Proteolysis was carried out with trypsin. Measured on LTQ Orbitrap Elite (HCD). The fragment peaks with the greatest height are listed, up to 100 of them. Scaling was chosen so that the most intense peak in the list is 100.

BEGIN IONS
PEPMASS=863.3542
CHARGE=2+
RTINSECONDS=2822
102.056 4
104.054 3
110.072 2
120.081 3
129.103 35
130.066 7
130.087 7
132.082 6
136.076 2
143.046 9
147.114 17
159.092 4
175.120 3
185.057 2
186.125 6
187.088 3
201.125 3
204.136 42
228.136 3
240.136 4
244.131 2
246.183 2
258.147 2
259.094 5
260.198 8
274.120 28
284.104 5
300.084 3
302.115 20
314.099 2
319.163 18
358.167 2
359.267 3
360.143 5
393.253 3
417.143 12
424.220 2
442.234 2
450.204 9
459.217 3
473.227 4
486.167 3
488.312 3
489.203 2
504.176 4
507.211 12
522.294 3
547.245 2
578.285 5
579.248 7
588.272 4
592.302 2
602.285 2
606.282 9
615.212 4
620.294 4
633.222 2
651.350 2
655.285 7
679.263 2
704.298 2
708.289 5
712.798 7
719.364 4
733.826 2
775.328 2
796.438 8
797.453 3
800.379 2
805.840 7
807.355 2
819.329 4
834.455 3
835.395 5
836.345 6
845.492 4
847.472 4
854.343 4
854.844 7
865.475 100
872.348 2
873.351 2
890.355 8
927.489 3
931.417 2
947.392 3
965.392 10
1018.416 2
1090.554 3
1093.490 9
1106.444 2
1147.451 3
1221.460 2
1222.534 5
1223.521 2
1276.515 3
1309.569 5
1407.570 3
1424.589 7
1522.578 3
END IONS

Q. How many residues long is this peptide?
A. Length: 14 residues.

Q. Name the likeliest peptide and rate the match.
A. DWDSEKEQEEMDGK [very strong]

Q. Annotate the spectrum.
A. immonium E = 102.056, immonium M = 104.054, y1-H2O = 129.103, y1-NH3 = 130.087, y1 = 147.114, immonium W = 159.092, y2-H2O = 186.125, y2 = 204.136, internal EK-H2O = 240.136, internal EK = 258.147, internal EE = 259.094, a2 = 274.120, b2-H2O = 284.104, b2 = 302.115, y3 = 319.163, b3 = 417.143, y4 = 450.204, b4-H2O = 486.167, b4 = 504.176, y9 2+ = 547.245, y5 = 579.248, b5-H2O = 615.212, b5 = 633.222, y11 2+ = 655.285, y6 = 708.289, y12 2+ = 712.798, y13 2+ = 805.840, y7-NH3 = 819.329, y7 = 836.345, p-H2O 2+ = 854.343, p-NH3 2+ = 854.844, b7-H2O = 872.348, b7-H2O M+1 = 873.351, b7 = 890.355, y8-H2O = 947.392, y8 = 965.392, b8 = 1018.416, y9 = 1093.490, b9 = 1147.451, y10 = 1222.534, b10 = 1276.515, y11 = 1309.569, y12-NH3 = 1407.570, y12 = 1424.589, b12 = 1522.578

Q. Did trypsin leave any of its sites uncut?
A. missed=1; after K6.